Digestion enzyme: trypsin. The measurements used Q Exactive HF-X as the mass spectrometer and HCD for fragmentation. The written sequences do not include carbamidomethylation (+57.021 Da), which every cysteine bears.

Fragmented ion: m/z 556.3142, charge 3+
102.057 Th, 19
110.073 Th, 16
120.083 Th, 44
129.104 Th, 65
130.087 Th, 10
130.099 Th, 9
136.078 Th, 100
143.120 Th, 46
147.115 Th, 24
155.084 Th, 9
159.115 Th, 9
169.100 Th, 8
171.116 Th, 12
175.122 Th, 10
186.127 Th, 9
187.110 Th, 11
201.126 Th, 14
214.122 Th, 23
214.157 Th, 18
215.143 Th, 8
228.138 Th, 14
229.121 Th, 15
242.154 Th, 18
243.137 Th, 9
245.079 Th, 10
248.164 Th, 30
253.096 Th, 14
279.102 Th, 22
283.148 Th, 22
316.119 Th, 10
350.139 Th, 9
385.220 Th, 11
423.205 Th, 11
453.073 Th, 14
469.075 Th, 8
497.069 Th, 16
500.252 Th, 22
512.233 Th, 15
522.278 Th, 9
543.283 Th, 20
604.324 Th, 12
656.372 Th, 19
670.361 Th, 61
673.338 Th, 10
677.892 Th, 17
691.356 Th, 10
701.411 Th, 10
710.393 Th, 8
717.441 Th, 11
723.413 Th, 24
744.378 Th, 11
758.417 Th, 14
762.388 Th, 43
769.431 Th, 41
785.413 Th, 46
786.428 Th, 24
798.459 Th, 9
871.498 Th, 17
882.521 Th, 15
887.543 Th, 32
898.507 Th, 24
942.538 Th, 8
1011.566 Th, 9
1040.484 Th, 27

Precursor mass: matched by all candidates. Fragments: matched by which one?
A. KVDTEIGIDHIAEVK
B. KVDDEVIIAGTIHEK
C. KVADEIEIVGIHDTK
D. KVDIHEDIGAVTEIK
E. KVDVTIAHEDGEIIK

The answer is KVADEIEIVGIHDTK, option C. Totals of matched b and y ions: 1 for A, 1 for B, 11 for C, 1 for D and 1 for E.

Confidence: 0.99
Fragment matches: y1 at 147.115, y2 at 248.164, y4 at 500.252, y6 at 670.361, y7 at 769.431, y7^2 at 385.220, y8 at 882.521, y9 at 1011.566, b5 at 543.283, b6 at 656.372, b7 at 785.413, b8 at 898.507, b13^2 at 710.393, y1-H2O at 129.104, y1-NH3 at 130.087, ADE internal at 316.119, GIHD internal at 423.205, Imm-E at 102.057, Imm-H at 110.073